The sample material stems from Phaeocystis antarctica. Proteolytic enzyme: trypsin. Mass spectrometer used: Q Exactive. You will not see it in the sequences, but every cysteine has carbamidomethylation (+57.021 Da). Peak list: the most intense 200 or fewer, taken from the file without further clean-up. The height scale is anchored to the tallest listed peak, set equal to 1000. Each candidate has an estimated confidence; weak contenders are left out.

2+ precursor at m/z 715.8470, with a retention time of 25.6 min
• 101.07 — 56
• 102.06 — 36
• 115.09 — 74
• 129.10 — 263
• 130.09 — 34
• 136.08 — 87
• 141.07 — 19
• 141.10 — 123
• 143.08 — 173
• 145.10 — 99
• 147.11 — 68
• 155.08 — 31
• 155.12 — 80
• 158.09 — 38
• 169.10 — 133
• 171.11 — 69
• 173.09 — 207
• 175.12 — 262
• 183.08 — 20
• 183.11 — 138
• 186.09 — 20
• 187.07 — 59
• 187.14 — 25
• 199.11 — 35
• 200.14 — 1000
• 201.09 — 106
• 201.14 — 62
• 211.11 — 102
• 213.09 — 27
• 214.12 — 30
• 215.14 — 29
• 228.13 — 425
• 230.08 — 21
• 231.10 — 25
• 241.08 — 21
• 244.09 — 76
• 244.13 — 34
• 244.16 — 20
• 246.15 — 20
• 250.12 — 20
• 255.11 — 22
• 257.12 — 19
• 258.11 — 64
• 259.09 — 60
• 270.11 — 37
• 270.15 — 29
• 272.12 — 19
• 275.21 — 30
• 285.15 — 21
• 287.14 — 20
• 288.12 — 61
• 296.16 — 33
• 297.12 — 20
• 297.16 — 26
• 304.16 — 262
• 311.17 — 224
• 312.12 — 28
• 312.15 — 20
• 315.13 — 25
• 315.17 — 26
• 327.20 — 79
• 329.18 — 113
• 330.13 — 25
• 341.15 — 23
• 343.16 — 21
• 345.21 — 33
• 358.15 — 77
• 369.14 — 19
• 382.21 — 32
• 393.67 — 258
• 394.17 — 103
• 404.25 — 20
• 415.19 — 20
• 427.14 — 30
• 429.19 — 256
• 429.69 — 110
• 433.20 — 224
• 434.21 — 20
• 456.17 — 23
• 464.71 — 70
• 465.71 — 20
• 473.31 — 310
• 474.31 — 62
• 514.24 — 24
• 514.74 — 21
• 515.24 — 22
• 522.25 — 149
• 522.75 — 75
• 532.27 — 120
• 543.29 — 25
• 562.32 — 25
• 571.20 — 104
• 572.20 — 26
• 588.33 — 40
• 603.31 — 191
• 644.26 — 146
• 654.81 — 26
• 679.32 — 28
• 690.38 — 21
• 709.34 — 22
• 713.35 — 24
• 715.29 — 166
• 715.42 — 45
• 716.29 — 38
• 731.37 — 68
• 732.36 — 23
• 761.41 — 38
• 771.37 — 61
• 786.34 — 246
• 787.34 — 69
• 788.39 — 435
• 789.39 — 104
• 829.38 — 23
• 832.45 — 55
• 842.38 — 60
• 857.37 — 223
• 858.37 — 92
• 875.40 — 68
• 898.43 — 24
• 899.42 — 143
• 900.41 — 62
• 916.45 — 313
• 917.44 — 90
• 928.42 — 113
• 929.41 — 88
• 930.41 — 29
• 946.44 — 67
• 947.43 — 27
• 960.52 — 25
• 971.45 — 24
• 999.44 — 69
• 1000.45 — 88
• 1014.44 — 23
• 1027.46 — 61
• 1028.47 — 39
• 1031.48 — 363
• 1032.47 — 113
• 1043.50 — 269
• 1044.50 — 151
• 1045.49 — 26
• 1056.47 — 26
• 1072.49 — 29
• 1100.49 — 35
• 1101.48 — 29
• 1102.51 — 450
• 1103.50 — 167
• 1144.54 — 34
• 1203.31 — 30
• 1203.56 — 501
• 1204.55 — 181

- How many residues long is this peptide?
  A total of 13 residues.

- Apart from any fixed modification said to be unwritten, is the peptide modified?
  No.

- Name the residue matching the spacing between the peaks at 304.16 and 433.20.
  Between the peaks lies a gap of 129.04, matching glutamate (E), for which the residue mass is 129.04.

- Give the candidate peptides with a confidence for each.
  NLTADQGQAVEER (firm)

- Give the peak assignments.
  175.12: y1, 304.16: y2, 433.20: y3, 532.27: y4, 603.31: y5, 731.37: y6, 788.39: y7, 916.45: y8, 1031.48: y9, 1102.51: y10, 1203.56: y11, 228.13: b2, 329.18: b3, 899.42: b9, 158.09: y1-NH3, 287.14: y2-NH3, 415.19: y3-H2O, 713.35: y6-H2O, 771.37: y7-NH3, 898.43: y8-H2O, 1014.44: y9-NH3, 211.11: b2-NH3, 311.17: b3-H2O, 312.15: b3-NH3, 382.21: b4-H2O, 200.14: a2, 145.10: internal-TA-CO, 155.08: internal-TA-H2O, 171.11: internal-AV, 173.09: internal-TA, 186.09: internal-QG, 187.07: internal-AD, 187.14: internal-LT-CO, 215.14: internal-LT, 231.10: internal-EE-CO, 241.08: internal-EE-H2O, 244.09: internal-DQ, 257.12: internal-GQA, 259.09: internal-EE, 270.11: internal-TAD-H2O, 288.12: internal-TAD, 315.13: internal-ADQ, 101.07: imm Q, 102.06: imm E, 201.14: a2 isotope, 434.21: y3 isotope, 789.39: y7 isotope, 900.41: b9 isotope, 1032.47: y9 isotope, 1103.50: y10 isotope, 1204.55: y11 isotope

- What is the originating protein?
  Calmodulin (PANT1444_LOCUS21147, A0A7S0I5E3), residues 521 to 533.

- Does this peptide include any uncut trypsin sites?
  Zero.